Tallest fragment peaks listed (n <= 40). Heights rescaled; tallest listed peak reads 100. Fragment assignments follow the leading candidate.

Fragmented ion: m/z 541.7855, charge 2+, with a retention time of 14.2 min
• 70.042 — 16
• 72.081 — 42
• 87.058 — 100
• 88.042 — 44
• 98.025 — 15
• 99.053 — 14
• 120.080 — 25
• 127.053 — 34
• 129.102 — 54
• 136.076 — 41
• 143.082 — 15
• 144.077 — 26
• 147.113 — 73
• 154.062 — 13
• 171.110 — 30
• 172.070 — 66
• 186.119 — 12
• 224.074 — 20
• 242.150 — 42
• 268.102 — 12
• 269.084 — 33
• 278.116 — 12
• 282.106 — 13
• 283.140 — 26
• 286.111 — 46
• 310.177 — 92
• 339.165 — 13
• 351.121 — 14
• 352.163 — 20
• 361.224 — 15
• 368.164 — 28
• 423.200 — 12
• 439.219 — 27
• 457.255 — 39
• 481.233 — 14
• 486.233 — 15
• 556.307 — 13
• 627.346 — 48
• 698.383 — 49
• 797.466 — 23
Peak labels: y1 = 147.113, y2 = 310.177, y3 = 457.255, y4 = 556.307, y5 = 627.346, y6 = 698.383, y7 = 797.466, b2 = 172.070, b3 = 286.111, y1-18 = 129.102, b2-18 = 154.062, b3-18 = 268.102, b3-17 = 269.084, b4-17 = 368.164, a1 = 87.058, a2 = 144.077, internal AA = 143.082, internal VA = 171.110, internal VAA = 242.150, V immonium = 72.081, F immonium = 120.080, Y immonium = 136.076
Leading candidate: NGNVAAVFYK [very strong]
Mods: none
Elemental formula: C50H75N13O14
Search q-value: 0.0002
From protein: Multiple inositol polyphosphate phosphatase 1 (100578307, A0A7M7G9X0)
Species: Apis mellifera
Stretches of unproven order: N1-G2

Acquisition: Organism of origin: Apis mellifera. Recorded for this sample: material: sperm; time: adult male, 2-3 weeks after emergence; method: MudPIT, strong cation exchange then C18, Agilent QTOF. Proteolysis was carried out with trypsin.